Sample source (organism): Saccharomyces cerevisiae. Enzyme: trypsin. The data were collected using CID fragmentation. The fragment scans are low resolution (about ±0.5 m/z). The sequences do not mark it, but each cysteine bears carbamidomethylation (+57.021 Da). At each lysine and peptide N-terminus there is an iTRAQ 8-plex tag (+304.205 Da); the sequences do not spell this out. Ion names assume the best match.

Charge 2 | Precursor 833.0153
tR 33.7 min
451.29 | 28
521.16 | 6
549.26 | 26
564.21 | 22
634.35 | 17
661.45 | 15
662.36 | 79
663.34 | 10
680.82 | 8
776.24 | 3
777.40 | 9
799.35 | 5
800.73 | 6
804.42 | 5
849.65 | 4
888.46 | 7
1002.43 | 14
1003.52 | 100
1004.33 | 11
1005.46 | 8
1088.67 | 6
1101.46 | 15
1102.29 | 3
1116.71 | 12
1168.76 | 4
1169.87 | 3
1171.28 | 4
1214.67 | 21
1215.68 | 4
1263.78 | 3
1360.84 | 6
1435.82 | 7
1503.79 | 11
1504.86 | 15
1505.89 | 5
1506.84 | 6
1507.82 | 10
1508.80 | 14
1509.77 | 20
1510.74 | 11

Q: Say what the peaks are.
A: [(451.29, "y1"), (564.21, "y2"), (777.40, "y4"), (1003.52, "y6"), (1116.71, "y7"), (1263.78, "y8"), (549.26, "b2"), (662.36, "b3"), (1002.43, "b6"), (1101.46, "b7"), (1214.67, "b8"), (521.16, "a2"), (634.35, "a3"), (1004.33, "y6 M+1"), (1102.29, "b7 M+1"), (1215.68, "b8 M+1")]

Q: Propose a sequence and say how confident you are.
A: PFLPENVIK [99%]

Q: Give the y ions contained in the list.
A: y1, y2, y4, y6, y7 and y8.

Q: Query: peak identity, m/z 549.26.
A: m/z: 549.26 | Ion: b2 | Description: the first 2 residues (PF), charge 1+